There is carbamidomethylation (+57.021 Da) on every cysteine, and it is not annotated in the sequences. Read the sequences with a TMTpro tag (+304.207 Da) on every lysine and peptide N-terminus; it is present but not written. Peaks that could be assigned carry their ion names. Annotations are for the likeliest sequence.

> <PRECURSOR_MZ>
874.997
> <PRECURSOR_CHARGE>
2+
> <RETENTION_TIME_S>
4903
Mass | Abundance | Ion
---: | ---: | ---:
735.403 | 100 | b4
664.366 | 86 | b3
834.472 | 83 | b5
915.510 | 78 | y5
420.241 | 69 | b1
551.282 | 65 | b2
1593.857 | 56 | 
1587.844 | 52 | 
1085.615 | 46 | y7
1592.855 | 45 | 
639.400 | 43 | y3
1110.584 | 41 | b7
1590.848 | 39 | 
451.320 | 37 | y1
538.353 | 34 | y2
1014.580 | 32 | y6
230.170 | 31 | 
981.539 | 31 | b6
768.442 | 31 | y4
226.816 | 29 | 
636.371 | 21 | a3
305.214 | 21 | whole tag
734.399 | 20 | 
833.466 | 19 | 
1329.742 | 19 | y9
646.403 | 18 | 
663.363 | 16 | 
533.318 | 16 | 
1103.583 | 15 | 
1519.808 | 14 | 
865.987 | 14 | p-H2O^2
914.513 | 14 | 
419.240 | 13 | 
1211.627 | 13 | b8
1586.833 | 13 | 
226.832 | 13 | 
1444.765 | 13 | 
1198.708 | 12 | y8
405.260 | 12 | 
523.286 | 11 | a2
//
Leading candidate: DMIAVFETSK
Confidence in the match: good, 90%
PTMs: only the fixed ones
Elemental formula: C66[13C]14H131N13[15N]4O23S
Calculated mass: 1747.9676 Da
Bond coverage: 9 of 9
Precursor neutral mass: 1747.979 Da

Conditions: Digestion of the proteins employed trypsin. MS/MS acquired on Orbitrap Fusion Lumos.